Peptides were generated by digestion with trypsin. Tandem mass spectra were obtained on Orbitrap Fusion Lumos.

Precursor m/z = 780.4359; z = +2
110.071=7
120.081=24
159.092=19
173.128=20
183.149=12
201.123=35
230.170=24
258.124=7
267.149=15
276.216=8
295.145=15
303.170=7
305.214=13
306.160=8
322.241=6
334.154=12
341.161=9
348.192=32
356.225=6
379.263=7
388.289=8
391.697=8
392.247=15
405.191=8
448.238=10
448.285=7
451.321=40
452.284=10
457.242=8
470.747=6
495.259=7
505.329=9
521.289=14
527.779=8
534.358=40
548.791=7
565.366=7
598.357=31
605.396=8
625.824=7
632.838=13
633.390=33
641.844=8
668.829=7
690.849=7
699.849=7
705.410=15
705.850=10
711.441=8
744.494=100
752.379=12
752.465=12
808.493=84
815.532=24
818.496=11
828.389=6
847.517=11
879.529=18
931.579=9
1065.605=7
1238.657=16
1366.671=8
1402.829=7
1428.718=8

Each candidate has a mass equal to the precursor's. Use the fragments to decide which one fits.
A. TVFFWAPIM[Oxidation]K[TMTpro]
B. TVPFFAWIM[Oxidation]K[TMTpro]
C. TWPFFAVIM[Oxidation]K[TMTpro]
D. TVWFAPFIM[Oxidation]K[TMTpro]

Answer A: TVFFWAPIM[Oxidation]K[TMTpro].

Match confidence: 99%
Fragment ions: y4-CH4SO (744.494); y4 (808.493); y1 (451.321); y2-CH4SO (534.358); b2 (201.123); b3 (348.192); y2 (598.357); y5-CH4SO (815.532); F immonium (120.081); a2 (173.128); W immonium (159.092); y5 (879.529); whole tag (305.214); b6 (752.379); int. FWA (405.191); y3 (711.441); b4 (495.259); y6 (1065.605)